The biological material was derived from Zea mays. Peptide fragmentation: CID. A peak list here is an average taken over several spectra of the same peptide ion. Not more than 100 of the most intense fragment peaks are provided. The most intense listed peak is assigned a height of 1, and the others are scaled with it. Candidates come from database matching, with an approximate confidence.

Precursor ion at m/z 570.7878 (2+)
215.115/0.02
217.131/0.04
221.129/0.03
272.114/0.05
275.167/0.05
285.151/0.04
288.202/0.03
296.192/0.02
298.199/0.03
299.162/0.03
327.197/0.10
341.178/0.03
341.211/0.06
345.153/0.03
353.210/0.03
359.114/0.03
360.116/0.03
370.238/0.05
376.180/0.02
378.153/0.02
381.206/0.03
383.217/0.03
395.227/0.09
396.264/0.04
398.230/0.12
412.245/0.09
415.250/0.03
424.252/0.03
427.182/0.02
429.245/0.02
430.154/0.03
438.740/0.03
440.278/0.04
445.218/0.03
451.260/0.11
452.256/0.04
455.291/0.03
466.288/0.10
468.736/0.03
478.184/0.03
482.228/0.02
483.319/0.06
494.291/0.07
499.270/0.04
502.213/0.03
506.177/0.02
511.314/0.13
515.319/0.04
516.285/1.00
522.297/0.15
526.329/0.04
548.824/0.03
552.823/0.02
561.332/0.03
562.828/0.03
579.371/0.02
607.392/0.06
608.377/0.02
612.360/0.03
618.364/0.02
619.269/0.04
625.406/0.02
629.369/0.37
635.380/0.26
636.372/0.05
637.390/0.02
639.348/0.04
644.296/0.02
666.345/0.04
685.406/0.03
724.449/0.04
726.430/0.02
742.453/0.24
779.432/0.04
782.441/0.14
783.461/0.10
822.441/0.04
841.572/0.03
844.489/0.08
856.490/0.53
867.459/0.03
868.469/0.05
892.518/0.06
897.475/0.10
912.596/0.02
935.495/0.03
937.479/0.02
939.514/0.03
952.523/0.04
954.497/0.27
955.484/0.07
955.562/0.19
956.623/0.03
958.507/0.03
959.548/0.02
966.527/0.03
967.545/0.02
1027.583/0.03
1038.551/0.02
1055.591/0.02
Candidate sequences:
- DAGDFLAYLR: almost certain
Bonds covered: 7 of 9
Fragment annotation: 288.202: y(2)+; 451.260: y(3)+; 522.297: y(4)+; 635.380: y(5)+; 782.441: y(6)+; 897.475: y(7)+; 954.497: y(8)+; 359.114: b(4)+; 506.177: b(5)+; 619.269: b(6)+; 618.364: y(5)-NH3+; 383.217: y(6)-NH3++; 937.479: y(8)-NH3+; 468.736: y(8)-H2O++; 478.184: a(5)+; 452.256: y(3)+ M+1